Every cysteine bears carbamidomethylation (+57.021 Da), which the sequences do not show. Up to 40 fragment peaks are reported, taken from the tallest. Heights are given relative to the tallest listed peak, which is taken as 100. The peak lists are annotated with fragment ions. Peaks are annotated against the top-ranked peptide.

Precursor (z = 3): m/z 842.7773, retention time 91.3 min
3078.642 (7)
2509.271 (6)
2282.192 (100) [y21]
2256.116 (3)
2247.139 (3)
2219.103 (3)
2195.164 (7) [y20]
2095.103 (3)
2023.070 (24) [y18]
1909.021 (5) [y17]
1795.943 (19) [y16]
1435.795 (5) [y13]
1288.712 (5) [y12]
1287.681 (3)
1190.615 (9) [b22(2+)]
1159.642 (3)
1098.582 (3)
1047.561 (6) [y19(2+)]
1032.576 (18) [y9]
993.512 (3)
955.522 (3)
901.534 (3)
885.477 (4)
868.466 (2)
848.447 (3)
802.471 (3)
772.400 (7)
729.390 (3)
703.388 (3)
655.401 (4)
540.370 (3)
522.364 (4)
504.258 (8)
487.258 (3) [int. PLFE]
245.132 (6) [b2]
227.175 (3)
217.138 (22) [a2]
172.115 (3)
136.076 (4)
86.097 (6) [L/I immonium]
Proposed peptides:
1. MISTANITMQFGAKPLFENVSVK (prob. 0.90)
Modified residues: none
Explained intensity: 71%
Bond coverage: 10 of 22
Neutral mass: 2525.310 Da
Order taken from the database: M1-I2, T8-Q10, G12-K14, P15-V22

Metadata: Sample origin: Pseudomonas fluorescens. Recorded for this sample: material: cells; medium: BHI broth; time: 24 h growth; extract: whole-cell lysate, tryptic digest. The sample was digested using trypsin. The data come from TripleTOF 6600.